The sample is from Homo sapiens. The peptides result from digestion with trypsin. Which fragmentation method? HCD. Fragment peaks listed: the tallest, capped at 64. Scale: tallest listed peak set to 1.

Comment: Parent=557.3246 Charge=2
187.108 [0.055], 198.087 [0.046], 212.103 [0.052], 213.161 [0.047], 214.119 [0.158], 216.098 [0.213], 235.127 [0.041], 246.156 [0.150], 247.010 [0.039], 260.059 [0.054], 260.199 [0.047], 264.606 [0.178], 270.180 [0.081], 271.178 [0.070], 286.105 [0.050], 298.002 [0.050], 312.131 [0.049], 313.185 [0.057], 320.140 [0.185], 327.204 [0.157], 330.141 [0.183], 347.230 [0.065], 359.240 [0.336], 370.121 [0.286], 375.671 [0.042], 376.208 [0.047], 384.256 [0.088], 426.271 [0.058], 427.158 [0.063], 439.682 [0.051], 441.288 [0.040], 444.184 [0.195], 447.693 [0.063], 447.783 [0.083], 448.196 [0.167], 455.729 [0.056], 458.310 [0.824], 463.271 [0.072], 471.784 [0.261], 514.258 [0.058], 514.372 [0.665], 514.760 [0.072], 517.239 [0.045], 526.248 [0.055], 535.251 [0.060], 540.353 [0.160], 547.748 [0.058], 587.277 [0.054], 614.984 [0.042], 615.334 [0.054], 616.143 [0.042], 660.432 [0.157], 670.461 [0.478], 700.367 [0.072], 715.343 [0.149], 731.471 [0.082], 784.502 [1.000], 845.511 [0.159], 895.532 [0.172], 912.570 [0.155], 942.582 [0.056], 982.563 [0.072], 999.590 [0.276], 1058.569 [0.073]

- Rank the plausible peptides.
  [+43.0058]-ASQNLVVLAR (very high, 99%)

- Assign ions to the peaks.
  198.087 SQ-H2O internal | 213.161 LV internal | 216.098 SQ internal | 246.156 y2 | 312.131 b3-H2O | 327.204 NLV internal | 330.141 b3 | 359.240 y3 | 426.271 NLVV internal | 427.158 b4-NH3 | 444.184 b4 | 458.310 y4 | 540.353 y5-NH3 | 670.461 y6 | 784.502 y7 | 895.532 y8-NH3 | 912.570 y8 | 982.563 y9-NH3 | 999.590 y9